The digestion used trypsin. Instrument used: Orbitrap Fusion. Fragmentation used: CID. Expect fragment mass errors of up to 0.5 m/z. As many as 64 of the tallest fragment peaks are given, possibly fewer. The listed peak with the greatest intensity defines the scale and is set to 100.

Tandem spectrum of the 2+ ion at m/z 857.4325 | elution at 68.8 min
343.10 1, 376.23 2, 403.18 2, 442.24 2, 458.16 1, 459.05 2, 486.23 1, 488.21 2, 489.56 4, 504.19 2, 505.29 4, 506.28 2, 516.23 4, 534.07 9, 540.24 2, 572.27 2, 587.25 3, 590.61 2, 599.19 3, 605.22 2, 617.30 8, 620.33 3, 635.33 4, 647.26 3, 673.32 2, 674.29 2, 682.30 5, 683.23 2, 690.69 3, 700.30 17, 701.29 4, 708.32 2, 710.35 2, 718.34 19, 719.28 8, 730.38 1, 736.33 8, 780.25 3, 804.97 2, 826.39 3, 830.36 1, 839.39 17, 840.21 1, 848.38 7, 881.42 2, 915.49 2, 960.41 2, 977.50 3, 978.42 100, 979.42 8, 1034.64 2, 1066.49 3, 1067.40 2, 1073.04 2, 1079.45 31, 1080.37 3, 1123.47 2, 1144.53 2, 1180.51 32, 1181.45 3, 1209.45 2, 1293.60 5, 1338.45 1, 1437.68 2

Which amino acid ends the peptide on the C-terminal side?
Residue: lysine (K).

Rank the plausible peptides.
YLGSLTTPTC[Carbamidomethyl]DEK[TMT6plex] (confident, 99%)

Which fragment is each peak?
376.23 → y1
403.18 → b4-H2O
505.29 → y2
516.23 → b5-H2O
534.07 → b5
617.30 → b6-H2O
620.33 → y3
635.33 → b6
647.26 → y9 2+
708.32 → a7
710.35 → y11-H2O 2+
718.34 → b7-H2O
719.28 → b7-H2O M+1
736.33 → b7
780.25 → y4
848.38 → precursor-H2O 2+
881.42 → y5
978.42 → y6
979.42 → y6 M+1
1066.49 → a10
1079.45 → y7
1080.37 → y7 M+1
1180.51 → y8
1209.45 → b11
1293.60 → y9

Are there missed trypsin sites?
No.

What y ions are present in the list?
y1, y2, y3, y4, y5, y6, y7, y8 and y9.

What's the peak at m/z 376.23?
m/z 376.23 represents y1, namely the last residue (K), charge 1+.

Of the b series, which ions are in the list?
b5, b6, b7 and b11.